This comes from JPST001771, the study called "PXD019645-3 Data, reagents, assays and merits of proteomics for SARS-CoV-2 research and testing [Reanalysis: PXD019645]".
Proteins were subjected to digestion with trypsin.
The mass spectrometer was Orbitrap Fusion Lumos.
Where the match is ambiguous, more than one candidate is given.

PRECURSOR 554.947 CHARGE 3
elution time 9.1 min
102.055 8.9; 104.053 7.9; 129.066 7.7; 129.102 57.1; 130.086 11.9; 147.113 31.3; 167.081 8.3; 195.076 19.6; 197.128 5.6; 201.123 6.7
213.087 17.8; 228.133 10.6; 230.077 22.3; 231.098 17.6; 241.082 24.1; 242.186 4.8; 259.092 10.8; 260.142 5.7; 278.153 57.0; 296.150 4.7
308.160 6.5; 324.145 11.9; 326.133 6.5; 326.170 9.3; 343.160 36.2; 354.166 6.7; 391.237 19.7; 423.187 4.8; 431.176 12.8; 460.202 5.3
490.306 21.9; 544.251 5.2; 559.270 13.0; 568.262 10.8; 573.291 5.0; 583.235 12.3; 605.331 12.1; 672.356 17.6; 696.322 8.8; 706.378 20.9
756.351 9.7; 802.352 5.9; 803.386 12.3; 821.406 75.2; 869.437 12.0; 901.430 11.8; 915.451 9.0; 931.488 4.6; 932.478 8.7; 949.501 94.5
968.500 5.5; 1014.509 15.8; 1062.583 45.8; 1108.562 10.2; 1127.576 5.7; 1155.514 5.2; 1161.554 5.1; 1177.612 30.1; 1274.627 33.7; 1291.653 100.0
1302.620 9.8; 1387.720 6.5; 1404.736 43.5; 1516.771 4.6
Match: EEINDIKDTDVIMK (0.99)
Chemical formula: C70H119N17O27S
Calculated mass: 1661.8182 Da
Identified fragments:
ion	m/z
a1	102.055
Imm-M	104.053
y1-H2O	129.102
y1-NH3	130.086
y1	147.113
internal-IN	228.133
internal-ND	230.077
a2	231.098
b2-H2O	241.082
internal-IK	242.186
b2	259.092
y2-H2O	260.142
y2	278.153
internal-IND	343.160
b3-H2O	354.166
y3	391.237
internal-DTDV	431.176
internal-KDTD	460.202
y4	490.306
b5-H2O	583.235
y5	605.331
b6-H2O	696.322
y6	706.378
y7	821.406
y8-H2O	931.488
y8-NH3	932.478
y8	949.501
y9	1062.583
b10-H2O	1155.514
y10	1177.612
y11-NH3	1274.627
y11	1291.653
y12-NH3	1387.720
y12	1404.736